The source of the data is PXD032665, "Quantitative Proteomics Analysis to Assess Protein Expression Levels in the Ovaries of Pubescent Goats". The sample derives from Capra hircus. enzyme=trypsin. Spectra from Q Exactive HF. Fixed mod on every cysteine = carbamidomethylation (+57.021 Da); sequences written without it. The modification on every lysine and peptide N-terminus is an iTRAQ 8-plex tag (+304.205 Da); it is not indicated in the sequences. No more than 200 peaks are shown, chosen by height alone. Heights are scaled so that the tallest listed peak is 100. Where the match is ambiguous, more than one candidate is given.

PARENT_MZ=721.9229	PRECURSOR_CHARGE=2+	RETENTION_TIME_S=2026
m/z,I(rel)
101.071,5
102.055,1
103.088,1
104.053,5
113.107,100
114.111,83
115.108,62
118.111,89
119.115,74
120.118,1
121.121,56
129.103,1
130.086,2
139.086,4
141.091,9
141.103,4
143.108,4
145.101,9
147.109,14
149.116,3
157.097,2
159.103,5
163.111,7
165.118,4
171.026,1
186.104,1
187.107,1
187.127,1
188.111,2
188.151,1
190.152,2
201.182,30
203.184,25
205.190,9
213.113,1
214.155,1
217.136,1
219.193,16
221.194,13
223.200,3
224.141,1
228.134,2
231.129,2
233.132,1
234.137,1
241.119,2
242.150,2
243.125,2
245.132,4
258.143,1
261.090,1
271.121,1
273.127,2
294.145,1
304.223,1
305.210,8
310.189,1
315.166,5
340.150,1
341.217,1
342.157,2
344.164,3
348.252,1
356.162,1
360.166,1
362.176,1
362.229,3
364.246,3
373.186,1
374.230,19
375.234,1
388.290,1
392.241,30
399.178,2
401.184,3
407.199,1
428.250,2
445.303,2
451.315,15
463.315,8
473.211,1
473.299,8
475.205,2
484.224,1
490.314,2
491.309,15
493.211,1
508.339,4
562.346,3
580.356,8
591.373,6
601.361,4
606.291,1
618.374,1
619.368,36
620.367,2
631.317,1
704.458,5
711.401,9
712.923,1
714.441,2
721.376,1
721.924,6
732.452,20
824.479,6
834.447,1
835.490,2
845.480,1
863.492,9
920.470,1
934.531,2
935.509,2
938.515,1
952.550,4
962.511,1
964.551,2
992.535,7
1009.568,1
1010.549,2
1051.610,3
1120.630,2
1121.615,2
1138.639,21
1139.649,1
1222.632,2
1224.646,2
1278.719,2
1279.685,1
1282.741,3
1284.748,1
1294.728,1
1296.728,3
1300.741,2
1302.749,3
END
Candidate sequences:
1. SVQLMEK (confidence 0.99)
Elemental formula: C49[13C]14H111N15[15N]2O18S
Theoretical neutral mass: 1441.8424 Da
Mass error: -7.7 ppm
Share of listed intensity explained: 68%
Bond coverage: 6 of 6
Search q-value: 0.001
Neutral mass: 1441.831 Da
Order not shown by the fragments: none
Fragment annotation: 101.071: immonium Q, 102.055: immonium E, 104.053: immonium M, 113.107: tag reporter, 114.111: tag reporter, 115.108: tag reporter, 118.111: tag reporter, 119.115: tag reporter, 120.118: tag reporter, 121.121: tag reporter, 305.210: intact tag, 341.217: int VQL, 364.246: a1, 373.186: int QLM, 392.241: b1, 451.315: y1, 463.315: a2, 473.299: b2-H2O, 491.309: b2, 562.346: y2-H2O, 580.356: y2, 591.373: a3, 601.361: b3-H2O, 619.368: b3, 620.367: b3 isotope, 704.458: a4, 711.401: y3, 712.923: parent-H2O 2+, 714.441: b4-H2O, 721.924: parent 2+, 732.452: b4, 824.479: y4, 845.480: b5-H2O, 863.492: b5, 934.531: y5-H2O, 935.509: y5-NH3, 952.550: y5, 992.535: b6, 1051.610: y6